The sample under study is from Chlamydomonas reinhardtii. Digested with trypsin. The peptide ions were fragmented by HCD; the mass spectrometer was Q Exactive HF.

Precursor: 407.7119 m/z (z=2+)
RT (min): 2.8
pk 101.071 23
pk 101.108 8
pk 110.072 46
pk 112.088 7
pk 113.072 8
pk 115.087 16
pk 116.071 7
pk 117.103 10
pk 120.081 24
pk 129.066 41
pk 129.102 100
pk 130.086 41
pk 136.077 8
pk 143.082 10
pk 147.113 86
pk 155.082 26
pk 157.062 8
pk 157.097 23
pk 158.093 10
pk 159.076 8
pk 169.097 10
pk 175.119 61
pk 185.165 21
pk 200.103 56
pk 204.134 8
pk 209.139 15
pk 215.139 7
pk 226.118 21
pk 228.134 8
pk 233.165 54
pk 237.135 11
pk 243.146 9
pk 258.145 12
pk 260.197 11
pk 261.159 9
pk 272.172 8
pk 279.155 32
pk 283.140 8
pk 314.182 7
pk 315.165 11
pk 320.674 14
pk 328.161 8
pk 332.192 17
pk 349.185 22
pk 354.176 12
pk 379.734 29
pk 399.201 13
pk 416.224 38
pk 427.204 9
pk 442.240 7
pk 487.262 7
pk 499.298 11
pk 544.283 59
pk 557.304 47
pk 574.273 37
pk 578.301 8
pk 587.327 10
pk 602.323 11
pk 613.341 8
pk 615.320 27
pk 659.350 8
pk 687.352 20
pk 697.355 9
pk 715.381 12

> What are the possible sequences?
{"GAAAGAPGSR": "99%"}

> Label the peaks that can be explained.
101.071 a2; 112.088 imm(R-NH3); 129.066 b2; 158.093 y1-NH3; 175.119 y1; 200.103 b3; 226.118 int(GAP); 283.140 int(GAPG); 328.161 b5; 399.201 b6; 416.224 y4; 487.262 y5; 544.283 y6; 615.320 y7

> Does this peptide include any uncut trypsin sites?
No, none.

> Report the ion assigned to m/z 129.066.
m/z 129.066 is assigned as b2, that is, the first 2 residues (GA), charge 1+.

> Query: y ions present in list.
y1, y4, y5, y6 and y7.